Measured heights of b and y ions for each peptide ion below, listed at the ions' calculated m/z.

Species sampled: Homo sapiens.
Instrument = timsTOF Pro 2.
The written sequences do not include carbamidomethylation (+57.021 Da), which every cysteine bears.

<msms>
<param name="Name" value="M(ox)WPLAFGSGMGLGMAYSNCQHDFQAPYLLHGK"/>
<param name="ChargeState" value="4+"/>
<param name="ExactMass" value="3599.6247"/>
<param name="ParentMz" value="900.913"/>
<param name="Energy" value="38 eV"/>
<mzs>334.122 414.242 615.296 762.364 819.386 827.477 898.515 957.949 963.439 1026.573 1039.481 1075.000 1140.520 1151.501 1169.031 1173.641</mzs>
<intensities>947 789 772 693 535 351 456 746 430 597 1000 763 675 570 701 938</intensities>
<ann>"b2" "y7^2" "b5" "b6" "b7" "y7" "y8" "y16^2" "b9" "y9" "y17^2" "y18^2" "y19^2" "b11" "y20^2" "y10"</ann>
</msms>

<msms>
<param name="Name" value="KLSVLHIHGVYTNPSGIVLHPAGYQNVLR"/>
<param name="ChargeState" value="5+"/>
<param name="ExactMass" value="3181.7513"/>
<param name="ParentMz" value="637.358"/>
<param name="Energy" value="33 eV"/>
<mzs>339.719 464.790 493.301 501.314 509.277 541.371 542.835 577.807 624.367 629.373 674.890 683.883 731.912 768.936 791.514 792.436 849.458 860.978 920.495 928.573 985.594 1017.548 1154.607 1277.700 1366.759</mzs>
<intensities>796 866 824 416 909 845 394 782 1000 218 493 782 507 578 648 465 655 599 584 416 479 676 972 268 373</intensities>
<ann>"b6^2" "b8^2" "b9^2" "y4" "y9^2" "b5" "b10^2" "y10^2" "b11^2" "y5" "b12^2" "y12^2" "b13^2" "y14^2" "b7" "y6" "y7" "y16^2" "y8" "b8" "b9" "y9" "y10" "b24^2" "y12"</ann>
</msms>

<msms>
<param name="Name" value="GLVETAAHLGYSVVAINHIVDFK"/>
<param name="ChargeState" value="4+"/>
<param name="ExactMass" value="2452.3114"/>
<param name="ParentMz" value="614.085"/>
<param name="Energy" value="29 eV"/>
<mzs>270.181 294.181 409.208 436.735 621.361</mzs>
<intensities>941 763 407 1000 674</intensities>
<ann>"b3" "y2" "y3" "y7^2" "y5"</ann>
</msms>

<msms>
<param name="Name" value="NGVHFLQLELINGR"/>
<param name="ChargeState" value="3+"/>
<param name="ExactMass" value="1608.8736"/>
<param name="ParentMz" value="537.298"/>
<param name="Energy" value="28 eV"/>
<mzs>459.267 572.352 668.352 701.394 748.423 796.410</mzs>
<intensities>1000 948 948 730 722 722</intensities>
<ann>"y4" "y5" "b6" "y6" "y13^2" "b7"</ann>
</msms>

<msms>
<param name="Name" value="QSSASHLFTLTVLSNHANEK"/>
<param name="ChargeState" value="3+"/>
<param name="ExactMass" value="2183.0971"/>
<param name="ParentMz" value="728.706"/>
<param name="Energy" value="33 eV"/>
<mzs>400.188 461.235 480.233 506.265 536.775 556.788 598.294 693.375 711.342 712.337 799.369 912.453 941.495 959.458 1011.522 1028.526 1112.569 1272.658</mzs>
<intensities>611 522 589 745 1000 617 900 389 300 144 528 611 350 122 389 328 367 533</intensities>
<ann>"y7^2" "y4" "b9^2" "y9^2" "b10^2" "y10^2" "y5" "b13^2" "b7" "y6" "y7" "y8" "y17^2" "b9" "y9" "y19^2" "y10" "b12"</ann>
</msms>

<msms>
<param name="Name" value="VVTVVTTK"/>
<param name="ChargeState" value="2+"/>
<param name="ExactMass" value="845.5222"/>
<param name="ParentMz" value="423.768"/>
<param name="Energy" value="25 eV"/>
<mzs>248.160 349.208 399.260 448.277 547.345 648.393 700.424 747.461</mzs>
<intensities>472 348 425 369 326 1000 120 249</intensities>
<ann>"y2" "y3" "b4" "y4" "y5" "y6" "b7" "y7"</ann>
</msms>

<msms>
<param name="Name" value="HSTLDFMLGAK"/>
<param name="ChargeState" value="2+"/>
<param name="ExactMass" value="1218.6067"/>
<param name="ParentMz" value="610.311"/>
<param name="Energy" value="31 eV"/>
<mzs>326.146 519.296 554.257 666.364 701.325 781.391 832.366 894.475 945.450 995.523 1002.471 1073.508 1082.555</mzs>
<intensities>1000 563 247 475 228 677 576 506 152 494 177 361 291</intensities>
<ann>"b3" "y5" "b5" "y6" "b6" "y7" "b7" "y8" "b8" "y9" "b9" "b10" "y10"</ann>
</msms>

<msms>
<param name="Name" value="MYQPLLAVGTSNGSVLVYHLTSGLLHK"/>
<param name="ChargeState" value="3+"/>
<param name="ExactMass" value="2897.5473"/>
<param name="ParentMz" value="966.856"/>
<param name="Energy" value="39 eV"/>
<mzs>423.170 520.222 633.307 746.391 817.428 916.496 973.518 992.037 1005.584 1041.571 1074.565 1077.089 1133.631 1238.700</mzs>
<intensities>1000 388 333 618 301 650 672 546 251 781 328 399 486 672</intensities>
<ann>"b3" "b4" "b5" "b6" "b7" "b8" "b9" "y19^2" "y9" "y20^2" "b10" "y21^2" "y22^2" "y24^2"</ann>
</msms>

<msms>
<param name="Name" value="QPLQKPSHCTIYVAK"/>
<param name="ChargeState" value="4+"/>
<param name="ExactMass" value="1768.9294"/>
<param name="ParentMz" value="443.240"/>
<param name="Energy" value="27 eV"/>
<mzs>317.218 339.203 480.282 539.771 588.298 589.293 652.345 694.413 727.366 772.916 854.444 991.503 1076.531</mzs>
<intensities>905 867 800 533 1000 895 867 838 962 838 829 581 409</intensities>
<ann>"y3" "b3" "y4" "y9^2" "y10^2" "b10^2" "y11^2" "y6" "b12^2" "y13^2" "y7" "y8" "b9"</ann>
</msms>